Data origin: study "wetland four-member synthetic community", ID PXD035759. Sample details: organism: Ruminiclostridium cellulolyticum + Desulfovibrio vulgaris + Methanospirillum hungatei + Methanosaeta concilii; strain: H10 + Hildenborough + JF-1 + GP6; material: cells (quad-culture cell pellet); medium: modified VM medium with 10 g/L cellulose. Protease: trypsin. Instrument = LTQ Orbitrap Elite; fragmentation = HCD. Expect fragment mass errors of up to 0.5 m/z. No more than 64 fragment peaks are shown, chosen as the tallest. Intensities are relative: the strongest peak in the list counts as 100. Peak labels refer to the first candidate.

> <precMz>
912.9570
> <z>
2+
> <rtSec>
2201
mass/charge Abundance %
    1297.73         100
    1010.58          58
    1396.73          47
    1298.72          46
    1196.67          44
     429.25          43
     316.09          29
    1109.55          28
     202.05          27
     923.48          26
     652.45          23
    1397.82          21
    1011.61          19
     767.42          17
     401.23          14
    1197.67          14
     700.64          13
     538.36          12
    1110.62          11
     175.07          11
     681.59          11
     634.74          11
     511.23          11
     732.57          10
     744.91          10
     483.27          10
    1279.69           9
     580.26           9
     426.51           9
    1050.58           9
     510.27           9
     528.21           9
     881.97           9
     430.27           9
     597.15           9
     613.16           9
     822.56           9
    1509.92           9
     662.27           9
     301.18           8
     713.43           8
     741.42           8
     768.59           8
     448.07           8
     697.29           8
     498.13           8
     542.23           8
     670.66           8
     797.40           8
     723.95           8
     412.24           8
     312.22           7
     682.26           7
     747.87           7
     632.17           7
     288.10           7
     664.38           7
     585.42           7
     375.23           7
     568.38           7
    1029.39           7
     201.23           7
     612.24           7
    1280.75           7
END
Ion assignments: {"175.07": "y1 +R", "375.23": "y3 +TV", "538.36": "y4 +Y", "652.45": "y5 +N", "767.42": "y6 +D", "923.48": "y8 +GV", "1010.58": "y9 +S", "1109.55": "y10 +V", "1196.67": "y11 +S", "1297.73": "y12 +T", "1396.73": "y13 +V", "1509.92": "y14 +L", "202.05": "b2 +SN", "316.09": "b3 +N", "429.25": "b4 +L", "528.21": "b5 +V", "1279.69": "y12-H2O", "412.24": "b4-NH3", "510.27": "b5-H2O", "511.23": "b5-NH3", "612.24": "b6-NH3", "797.40": "b8-H2O", "288.10": "a3", "401.23": "a4", "430.27": "b4 isotope", "768.59": "y6 isotope", "1011.61": "y9 isotope", "1110.62": "y10 isotope", "1197.67": "y11 isotope", "1298.72": "y12 isotope", "1397.82": "y13 isotope"}
Shortlist:
* SNNLVTSVSGVDNYTVR (0.99)
Mods: none
Chemical formula: C76H125N23O29
Calculated mass: 1823.9014 Da
Precursor mass error: -1.0 ppm
Matched intensity: 71%
Bonds covered: 13 of 16
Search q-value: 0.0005
Protein match: SLH domain-containing protein (Ccel_0288, B8I595)